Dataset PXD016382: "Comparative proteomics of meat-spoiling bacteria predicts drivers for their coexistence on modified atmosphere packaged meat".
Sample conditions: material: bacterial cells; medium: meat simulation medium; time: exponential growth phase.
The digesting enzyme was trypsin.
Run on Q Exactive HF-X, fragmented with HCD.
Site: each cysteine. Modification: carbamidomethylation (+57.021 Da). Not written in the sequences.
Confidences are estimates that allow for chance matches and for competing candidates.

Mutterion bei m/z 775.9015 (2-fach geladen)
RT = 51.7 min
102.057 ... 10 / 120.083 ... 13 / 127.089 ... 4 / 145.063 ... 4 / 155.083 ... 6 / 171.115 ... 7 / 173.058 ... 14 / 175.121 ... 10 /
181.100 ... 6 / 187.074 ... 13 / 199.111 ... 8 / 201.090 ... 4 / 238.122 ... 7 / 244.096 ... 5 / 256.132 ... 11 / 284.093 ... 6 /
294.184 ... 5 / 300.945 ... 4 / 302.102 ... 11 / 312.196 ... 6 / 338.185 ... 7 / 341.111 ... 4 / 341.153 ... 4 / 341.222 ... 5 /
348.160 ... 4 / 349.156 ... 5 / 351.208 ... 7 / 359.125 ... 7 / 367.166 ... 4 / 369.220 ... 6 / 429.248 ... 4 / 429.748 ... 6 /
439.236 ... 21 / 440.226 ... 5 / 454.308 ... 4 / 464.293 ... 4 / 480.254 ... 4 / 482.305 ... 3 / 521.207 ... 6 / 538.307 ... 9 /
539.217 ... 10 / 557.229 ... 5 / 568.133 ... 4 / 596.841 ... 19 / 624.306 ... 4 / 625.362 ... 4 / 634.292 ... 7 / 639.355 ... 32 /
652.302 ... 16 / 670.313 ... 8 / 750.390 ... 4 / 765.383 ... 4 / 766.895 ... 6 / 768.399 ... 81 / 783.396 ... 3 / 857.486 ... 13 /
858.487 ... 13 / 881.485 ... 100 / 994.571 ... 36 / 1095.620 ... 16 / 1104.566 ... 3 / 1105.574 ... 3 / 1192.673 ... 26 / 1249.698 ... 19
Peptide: DGEGPTLIETVTYR (0.99)
Modified residues: none | Chemical formula: C67H107N17O25 | Calculated mass: 1549.7624 Da | Explained intensity: 81% | Cleavages seen: 12 of 13 | Residues the ladder does not order: D1-G2
Identified fragments: {"y7": 881.49, "y6": 768.40, "y8": 994.57, "y5": 639.36, "y10": 1192.67, "y3": 439.24, "y10^2": 596.84, "y11": 1249.70, "y9": 1095.62, "b7-H2O": 652.30, "b2": 173.06, "int. GE": 187.07, "int. GPT": 256.13, "b3": 302.10, "immonium E": 102.06, "b6-H2O": 539.22, "y1": 175.12, "y4": 538.31, "b7": 670.31, "int. PT": 199.11, "b4": 359.13, "int. GPT-H2O": 238.12, "y2": 338.19, "int. PT-CO": 171.12, "int. GPTL": 369.22, "int. GP": 155.08, "int. PTL": 312.20, "b3-H2O": 284.09, "int. PT-H2O": 181.10, "prec-H2O^2": 766.90, "int. PTL-H2O": 294.18, "int. GEG": 244.10, "b6": 557.23, "b4-H2O": 341.11, "y6-H2O": 750.39, "int. GP-CO": 127.09, "a2": 145.06, "int. GEGP": 341.15, "b8-H2O": 765.38, "b8": 783.40}